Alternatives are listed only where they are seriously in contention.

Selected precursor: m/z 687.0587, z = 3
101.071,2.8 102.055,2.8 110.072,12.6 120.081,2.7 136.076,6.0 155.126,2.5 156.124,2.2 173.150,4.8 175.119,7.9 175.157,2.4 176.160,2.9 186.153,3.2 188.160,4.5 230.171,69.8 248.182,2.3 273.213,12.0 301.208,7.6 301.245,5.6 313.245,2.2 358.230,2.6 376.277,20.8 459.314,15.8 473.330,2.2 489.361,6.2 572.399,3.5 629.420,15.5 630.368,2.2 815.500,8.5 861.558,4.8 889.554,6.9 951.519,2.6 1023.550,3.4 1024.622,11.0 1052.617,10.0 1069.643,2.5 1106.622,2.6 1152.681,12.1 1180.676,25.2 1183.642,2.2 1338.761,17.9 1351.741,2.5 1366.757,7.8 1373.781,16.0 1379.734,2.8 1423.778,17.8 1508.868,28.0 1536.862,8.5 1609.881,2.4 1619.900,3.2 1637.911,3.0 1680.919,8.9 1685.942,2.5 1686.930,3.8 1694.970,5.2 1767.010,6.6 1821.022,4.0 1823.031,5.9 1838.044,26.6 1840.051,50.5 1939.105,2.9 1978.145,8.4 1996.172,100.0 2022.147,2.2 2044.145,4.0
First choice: [+229.1629]-AGSSK[+229.1629]YQWGIM[+15.9949]K[+229.1629]
Chance of being right: 99%
Elemental formula: C85[13C]12H154N19[15N]3O24S; Backbone bonds with an ion: 9 of 11; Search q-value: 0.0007; Source protein: Leucine--tRNA ligase, cytoplasmic (LARS1, Q9P2J5); Protein positions: 151-162; Observed mass: 2058.154 Da
Interpreted peaks:
imm Q	101.071
imm Y	136.076
tag ion	230.171
a1	273.213
b1	301.208
b2	358.230
y1	376.277
y2-CH4SO	459.314
y3-CH4SO	572.399
y4-CH4SO	629.420
y5-CH4SO	815.500
a5	861.558
b5	889.554
a6	1024.622
b6	1052.617
y7-CH4SO	1106.622
a7	1152.681
b7	1180.676
a8	1338.761
b8	1366.757
b9	1423.778
a10	1508.868
b10	1536.862
b11-CH4SO	1619.900
y11-CH4SO	1694.970

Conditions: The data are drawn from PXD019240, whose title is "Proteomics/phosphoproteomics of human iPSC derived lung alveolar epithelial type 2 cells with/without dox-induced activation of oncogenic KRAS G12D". Species: Homo sapiens. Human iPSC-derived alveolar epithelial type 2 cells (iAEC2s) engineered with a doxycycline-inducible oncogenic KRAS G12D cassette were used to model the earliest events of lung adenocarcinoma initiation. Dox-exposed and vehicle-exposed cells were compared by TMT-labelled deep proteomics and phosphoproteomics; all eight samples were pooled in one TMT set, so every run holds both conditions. Sample conditions: strain: iPSC line with NKX2-1 GFP and SFTPC tdTomato reporters; material: iPSC-derived alveolar epithelial type 2 cells; genotype: doxycycline-inducible KRAS G12D in AAVS1; extract: whole proteome; tmt mix: doxycycline vs vehicle. Proteolytic enzyme: trypsin. Run on Q Exactive HF-X. Note that fragments of known charge are reported as if singly charged.